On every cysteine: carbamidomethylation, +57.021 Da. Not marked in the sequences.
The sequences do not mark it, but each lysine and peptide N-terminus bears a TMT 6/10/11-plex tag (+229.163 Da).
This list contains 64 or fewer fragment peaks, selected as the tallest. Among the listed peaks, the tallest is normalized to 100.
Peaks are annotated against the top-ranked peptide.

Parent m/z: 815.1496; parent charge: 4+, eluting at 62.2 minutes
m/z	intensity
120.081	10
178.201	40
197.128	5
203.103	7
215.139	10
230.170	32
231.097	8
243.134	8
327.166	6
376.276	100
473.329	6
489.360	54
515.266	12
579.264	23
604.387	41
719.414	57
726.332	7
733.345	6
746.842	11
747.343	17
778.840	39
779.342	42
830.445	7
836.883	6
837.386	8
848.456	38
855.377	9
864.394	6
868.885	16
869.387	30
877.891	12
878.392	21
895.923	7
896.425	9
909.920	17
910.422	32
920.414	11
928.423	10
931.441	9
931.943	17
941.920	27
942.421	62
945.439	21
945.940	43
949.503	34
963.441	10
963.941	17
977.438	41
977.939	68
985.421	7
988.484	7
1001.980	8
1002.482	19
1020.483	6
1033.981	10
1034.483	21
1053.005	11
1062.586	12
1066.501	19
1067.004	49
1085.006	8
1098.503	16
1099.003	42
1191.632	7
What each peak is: imm. F = 120.08, internal LT-H2O = 197.13, internal TE-CO = 203.10, internal LT = 215.14, whole tag = 230.17, internal TE = 231.10, internal LE = 243.13, internal PTQ = 327.17, y1 = 376.28, y2 = 489.36, b3-CH4SO = 515.27, b3 = 579.26, y3 = 604.39, y4 = 719.41, b4 = 726.33, b11²⁺ = 778.84, b11²⁺ M+1 = 779.34, y5-H2O = 830.45, y5 = 848.46, b5 = 855.38, b13-H2O²⁺ = 868.89, b13-H2O²⁺ M+1 = 869.39, b13²⁺ = 877.89, b13²⁺ M+1 = 878.39, b6-CH4SO = 920.41, b14²⁺ = 941.92, y6 = 949.50, b15²⁺ = 977.44, b15²⁺ M+1 = 977.94, b16²⁺ = 1033.98, b16²⁺ M+1 = 1034.48, y7 = 1062.59, b17²⁺ = 1098.50, y8 = 1191.63
Sequences that fit:
- SM[+15.9949]DFEEAERSEPTQALELTEDDIK (0.99)
Modifications: oxidation on M2 | Monoisotopic mass: 3256.5699 Da | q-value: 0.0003 | Protein match: Thioredoxin-like protein 1 (Txnl1, Q8CDN6) | Protein positions: 203-226 | Precursor neutral mass: 3256.569 Da | Residues the ladder does not order: S1-D3, E6-E11, P12-T13

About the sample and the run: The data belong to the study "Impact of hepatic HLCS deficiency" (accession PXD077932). Derived from Mus musculus. Recorded for this sample: run type: fraction series; material: liver; genotype: Hlcs floxed; time: 24 h fasted; tmt mix: eGFP-injected control and iCre-injected Hlcs liver knockout; fraction: 8. Protease for the digest: trypsin. Spectra from Orbitrap Fusion Lumos, fragmentation method HCD.